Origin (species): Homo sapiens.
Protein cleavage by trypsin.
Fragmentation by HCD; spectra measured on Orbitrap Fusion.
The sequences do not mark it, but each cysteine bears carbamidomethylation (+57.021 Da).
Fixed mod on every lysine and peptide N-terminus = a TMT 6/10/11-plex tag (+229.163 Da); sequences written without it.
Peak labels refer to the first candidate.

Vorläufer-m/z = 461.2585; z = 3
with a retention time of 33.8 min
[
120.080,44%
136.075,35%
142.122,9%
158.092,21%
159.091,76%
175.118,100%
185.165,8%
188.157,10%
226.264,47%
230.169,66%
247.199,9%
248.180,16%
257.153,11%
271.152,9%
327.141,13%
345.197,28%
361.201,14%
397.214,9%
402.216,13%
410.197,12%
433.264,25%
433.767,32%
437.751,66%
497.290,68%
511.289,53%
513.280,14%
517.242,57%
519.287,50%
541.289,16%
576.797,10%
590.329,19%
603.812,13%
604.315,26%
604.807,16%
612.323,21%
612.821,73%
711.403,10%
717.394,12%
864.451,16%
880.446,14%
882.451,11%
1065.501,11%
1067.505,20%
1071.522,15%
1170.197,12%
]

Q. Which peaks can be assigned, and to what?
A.
175.118 y(1) +R
361.201 y(2) +W
433.264 y(4) 2+ +KF
519.287 y(6) 2+ +GD
345.197 b(1) +D
402.216 b(2) +G
517.242 b(3) +D
437.751 b(4) 2+ +K
511.289 b(5) 2+ +F
158.092 y(1)-NH3
120.080 imm(F)
159.091 imm(W)
230.169 whole tag

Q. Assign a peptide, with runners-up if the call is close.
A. DGDKFWR
Match probability: 0.99

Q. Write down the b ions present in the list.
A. b1, b2, b3, b4 and b5.

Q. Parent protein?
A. U6 snRNA-associated Sm-like protein LSm4 (LSM4, Q9Y4Z0), residues 49 to 55.

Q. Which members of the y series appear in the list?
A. y1, y2, y4 and y6.

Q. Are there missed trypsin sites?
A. 1 altogether: after K4.